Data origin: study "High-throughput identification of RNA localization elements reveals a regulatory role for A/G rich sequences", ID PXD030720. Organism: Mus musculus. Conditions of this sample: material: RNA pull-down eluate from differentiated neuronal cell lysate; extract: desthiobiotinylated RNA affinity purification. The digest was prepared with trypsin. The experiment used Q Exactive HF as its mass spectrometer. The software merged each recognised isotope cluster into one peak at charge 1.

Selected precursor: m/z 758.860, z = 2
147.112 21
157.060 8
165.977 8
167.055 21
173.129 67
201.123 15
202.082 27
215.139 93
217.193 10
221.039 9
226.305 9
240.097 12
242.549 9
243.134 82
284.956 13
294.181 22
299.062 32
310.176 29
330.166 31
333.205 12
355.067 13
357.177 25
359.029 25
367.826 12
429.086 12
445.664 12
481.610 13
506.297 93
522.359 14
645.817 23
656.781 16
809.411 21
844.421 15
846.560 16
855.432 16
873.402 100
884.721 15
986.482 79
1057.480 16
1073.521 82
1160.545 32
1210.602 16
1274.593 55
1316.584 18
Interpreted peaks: 147.112 is y1; 294.181 is y2; 873.402 is y7; 986.482 is y8; 1073.521 is y9; 1160.545 is y10; 1274.593 is y11; 243.134 is b2; 357.177 is b3; 1210.602 is y11-64; 215.139 is a2; 173.129 is int(SL-28); 201.123 is int(SL); 202.082 is int(NS); 330.166 is int(SLE)
Suggested sequence: LENSSLEM(ox)TTTFK, 0.99
PTMs: oxidation on M8; Monoisotopic mass: 1515.7127 Da; Bond coverage: 7 of 12; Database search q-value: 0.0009; Organism: Mus musculus; Observed mass: 1515.705 Da; Order not fixed by the main ion series: L1-E2, E7-T11